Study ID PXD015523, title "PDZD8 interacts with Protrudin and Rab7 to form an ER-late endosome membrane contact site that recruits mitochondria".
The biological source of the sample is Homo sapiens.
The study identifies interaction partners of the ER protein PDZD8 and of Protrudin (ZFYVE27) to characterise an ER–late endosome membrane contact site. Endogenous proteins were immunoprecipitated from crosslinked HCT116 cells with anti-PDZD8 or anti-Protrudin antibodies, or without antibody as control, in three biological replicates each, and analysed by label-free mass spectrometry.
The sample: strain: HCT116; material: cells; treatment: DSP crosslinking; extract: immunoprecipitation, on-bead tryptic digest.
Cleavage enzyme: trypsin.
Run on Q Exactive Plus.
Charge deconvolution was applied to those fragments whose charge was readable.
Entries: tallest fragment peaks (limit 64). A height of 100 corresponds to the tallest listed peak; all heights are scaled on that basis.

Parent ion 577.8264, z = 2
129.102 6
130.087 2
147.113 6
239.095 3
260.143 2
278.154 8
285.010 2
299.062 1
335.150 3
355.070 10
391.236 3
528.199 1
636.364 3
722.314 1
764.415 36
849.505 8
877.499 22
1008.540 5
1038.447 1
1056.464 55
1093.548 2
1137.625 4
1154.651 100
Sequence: ARAHSIQIMK
Certainty: highly likely
Monoisotopic mass: 1153.6390 Da; Explained intensity: 71%; Bonds covered: 4 of 9; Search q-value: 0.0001; Observed mass: 1153.638 Da; Order not shown by the fragments: A1-I6
Peak assignments: 147.113 = y1 | 278.154 = y2 | 391.236 = y3 | 636.364 = b6 | 764.415 = b7 | 877.499 = b8 | 1008.540 = b9 | 129.102 = y1-18 | 130.087 = y1-17 | 260.143 = y2-18 | 849.505 = a8 | 1154.651 = p